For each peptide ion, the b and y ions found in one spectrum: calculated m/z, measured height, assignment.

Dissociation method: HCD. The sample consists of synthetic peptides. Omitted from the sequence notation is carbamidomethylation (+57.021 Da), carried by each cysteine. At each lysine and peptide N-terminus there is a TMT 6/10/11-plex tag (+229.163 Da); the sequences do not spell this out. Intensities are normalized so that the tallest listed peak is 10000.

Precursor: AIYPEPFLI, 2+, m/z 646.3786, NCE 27
[132.1019,200] (y1)
[245.1860,2000] (y2)
[301.2073,100] (b1)
[414.2914,400] (b2)
[489.3072,1500] (y4)
[577.3547,2200] (b3)
[674.4075,100] (b4)
[715.4025,200] (y6)
[803.4501,10000] (b5)
[900.5028,100] (b6)
[1047.5713,3301] (b7)
[1160.6553,200] (b8)

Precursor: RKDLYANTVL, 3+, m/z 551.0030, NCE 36
[132.1019,2739] (y1)
[231.1703,1071] (y2)
[372.2682,119] (b2(2+))
[429.7817,3928] (b3(2+))
[486.3238,595] (b4(2+))
[567.8554,833] (b5(2+))
[603.3740,1548] (b6(2+))
[660.3954,10000] (b7(2+))
[710.9193,6548] (b8(2+))
[760.4535,714] (b9(2+))

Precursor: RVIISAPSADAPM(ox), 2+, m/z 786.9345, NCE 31
[166.0532,800] (y1)
[263.1060,10000] (y2)
[334.1431,900] (y3)
[386.2713,100] (b1)
[435.2921,200] (b6(2+))
[483.8185,100] (b7(2+))
[527.3345,200] (b8(2+))
[562.8531,200] (b9(2+))
[598.4238,200] (b3)
[620.3666,5601] (b10(2+))
[655.8851,2100] (b11(2+))
[704.2920,200] (y7)
[704.4115,400] (b12(2+))
[711.5079,300] (b4)
[798.5399,100] (b5)
[869.5770,500] (b6)
[1124.6989,100] (b9)
[1239.7258,1400] (b10)
[1310.7629,900] (b11)

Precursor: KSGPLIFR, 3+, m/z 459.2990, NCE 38
[175.1190,5801] (y1)
[294.2177,800] (b1(2+))
[322.1874,700] (y2)
[337.7337,500] (b2(2+))
[366.2444,4500] (b3(2+))
[414.7708,1500] (b4(2+))
[435.2714,900] (y3)
[471.3128,10000] (b5(2+))
[527.8549,2900] (b6(2+))
[548.3555,500] (y4)
[601.3891,1100] (b7(2+))
[645.4083,800] (y5)
[702.4297,1000] (y6)
[731.4816,200] (b3)
[789.4617,1899] (y7)
[941.6184,400] (b5)

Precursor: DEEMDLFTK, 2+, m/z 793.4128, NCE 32
[345.1971,3000] (b1)
[376.2757,3401] (y1)
[474.2397,2300] (b2)
[477.3234,3501] (y2)
[603.2823,3201] (b3)
[624.3918,2600] (y3)
[734.3228,1400] (b4)
[737.4759,5698] (y4)
[849.3498,10000] (b5)
[852.5028,1500] (y5)
[962.4338,3201] (b6)
[983.5433,1700] (y6)
[1109.5022,2500] (b7)
[1112.5859,1200] (y7)
[1210.5499,1000] (b8)
[1241.6285,1200] (y8)

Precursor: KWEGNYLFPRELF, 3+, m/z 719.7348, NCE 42
[166.0863,1200] (y1)
[279.1703,400] (y2)
[294.2177,2500] (b1(2+))
[387.2574,800] (b2(2+))
[451.7787,2900] (b3(2+))
[480.2894,1300] (b4(2+))
[537.3109,10000] (b5(2+))
[564.3140,400] (y4)
[587.4281,1400] (b1)
[618.8425,8301] (b6(2+))
[661.3668,4600] (y5)
[675.3845,3999] (b7(2+))
[748.9188,900] (b8(2+))
[808.4352,1801] (y6)
[921.5193,1100] (y7)
[959.5715,200] (b4)
[1073.6144,900] (b5)
[1084.5826,600] (y8)
[1198.6255,300] (y9)
[1236.6777,400] (b6)
[1255.6470,1200] (y10)
[1349.7618,200] (b7)
[1384.6896,400] (y11)
[1570.7689,400] (y12)

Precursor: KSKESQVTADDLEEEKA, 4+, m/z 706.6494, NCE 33
[387.5917,200] (b4(3+))
[447.3128,2100] (y2)
[459.2886,500] (b6(3+))
[492.3114,900] (b7(3+))
[525.9940,1300] (b8(3+))
[549.6730,800] (b9(3+))
[576.3555,2100] (y3)
[580.8840,200] (b4(2+))
[588.0153,2100] (b10(3+))
[626.3576,10000] (b11(3+))
[664.0523,2700] (b12(3+))
[688.4293,600] (b6(2+))
[705.3980,3201] (y4)
[707.0665,3101] (b13(3+))
[737.9634,600] (b7(2+))
[746.3898,100] (y16(3+))
[750.0807,900] (b14(3+))
[788.4873,500] (b8(2+))
[793.0949,300] (b15(3+))
[824.0059,300] (b9(2+))
[834.4406,2000] (y5)
[881.5193,600] (b10(2+))
[939.0328,3401] (b11(2+))
[947.5247,300] (y6)
[995.5748,700] (b12(2+))
[1060.0961,500] (b13(2+))
[1062.5516,200] (y7)
[1124.6174,100] (b14(2+))
[1177.5786,200] (y8)
[1248.6157,100] (y9)

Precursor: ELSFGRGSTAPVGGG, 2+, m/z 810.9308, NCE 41
[133.0608,800] (y2)
[190.0822,1100] (y3)
[289.1506,1400] (y4)
[359.2128,10000] (b1)
[386.2034,6201] (y5)
[457.2405,1200] (y6)
[458.2358,400] (y11(2+))
[472.2969,3701] (b2)
[488.7743,200] (b7(2+))
[532.2903,500] (b8(2+))
[559.3289,4700] (b3)
[582.8141,2200] (b9(2+))
[618.3327,1700] (b10(2+))
[666.8591,2000] (b11(2+))
[706.3973,2300] (b4)
[716.3933,600] (b12(2+))
[763.4188,2000] (b5)
[773.4148,200] (b14(2+))
[915.4643,500] (y11)
[919.5199,200] (b6)
[1062.5327,700] (y12)
[1149.5647,1500] (y13)
[1164.6211,600] (b9)
[1235.6582,500] (b10)
[1262.6488,1400] (y14)